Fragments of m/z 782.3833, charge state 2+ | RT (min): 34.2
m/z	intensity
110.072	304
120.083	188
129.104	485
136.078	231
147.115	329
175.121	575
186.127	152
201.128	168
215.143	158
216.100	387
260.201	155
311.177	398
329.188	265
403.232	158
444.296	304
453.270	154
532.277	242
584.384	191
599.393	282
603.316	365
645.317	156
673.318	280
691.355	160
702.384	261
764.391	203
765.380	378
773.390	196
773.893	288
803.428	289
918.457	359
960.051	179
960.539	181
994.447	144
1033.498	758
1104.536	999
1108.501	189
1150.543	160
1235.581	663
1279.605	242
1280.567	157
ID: ISQMADDTVAELDR
Probability: 99%
Molecular formula: C63H106N18O26S
Precursor error: +17.5 ppm
Protein: Ribosome-recycling factor, mitochondrial (MRRF, Q96E11)
Location: 238-251
Neutral mass: 1562.752 Da
Peptide ends: one end was not made by the enzyme
Stretches of unproven order: I1-S2, L12-D13
Peak identities: y10 at 1104.536, y9 at 1033.498, y11 at 1235.581, y1 at 175.121, b3-H2O at 311.177, internal SQ at 216.100, y5 at 603.316, y8 at 918.457, y7 at 803.428, y12-H2O++ at 673.318, b3 at 329.188, y6 at 702.384, y4 at 532.277, b2 at 201.128, y3 at 403.232

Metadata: The sample was obtained from Homo sapiens. Digestion was done with trypsin. MS2 spectra: HCD, acquired on Q Exactive.